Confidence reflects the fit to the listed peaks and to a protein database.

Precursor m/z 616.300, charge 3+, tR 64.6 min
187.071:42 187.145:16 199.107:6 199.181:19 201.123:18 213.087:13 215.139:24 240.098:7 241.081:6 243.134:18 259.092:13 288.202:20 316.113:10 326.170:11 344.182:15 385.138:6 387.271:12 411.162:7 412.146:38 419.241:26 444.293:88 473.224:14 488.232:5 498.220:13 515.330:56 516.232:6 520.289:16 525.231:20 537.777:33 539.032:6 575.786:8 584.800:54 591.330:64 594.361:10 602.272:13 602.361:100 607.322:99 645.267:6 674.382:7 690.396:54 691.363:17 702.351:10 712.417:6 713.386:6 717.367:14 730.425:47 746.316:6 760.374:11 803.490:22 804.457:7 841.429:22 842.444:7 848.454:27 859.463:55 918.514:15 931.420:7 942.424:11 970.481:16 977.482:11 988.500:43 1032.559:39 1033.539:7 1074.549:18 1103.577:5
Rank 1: GEESLETLEEQSAGVIR
Confidence in the match: 0.90
Modified residues: none | Calculated monoisotopic mass: 1845.8956 Da | Bond coverage: 13 of 16 | Observed mass: 1845.878 Da | Order not fixed by the main ion series: G1-E2, S4-L5, I16-R17
Peak annotations: 602.36: y6; 444.29: y4; 515.33: y5; 859.46: y8; 730.43: y7; 988.50: y9; 187.07: b2; 288.20: y2; 344.18: internal LET; 473.22: internal ETLE; 498.22: b5-H2O; 387.27: y3; 326.17: internal LET-H2O; 316.11: b3; 842.44: y8-NH3; 713.39: y7-NH3; 645.27: b6; 516.23: b5; 712.42: y7-H2O; 385.14: b4-H2O; 746.32: b7; 488.23: a5

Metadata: Species of origin: Homo sapiens. Experimental condition: material: exosomes (extracellular vesicles) from AML blasts; clinical group: acute myeloid leukemia; method: LC-MS/MS, Q Exactive. The enzyme used for digestion was trypsin. Ions fragmented via HCD.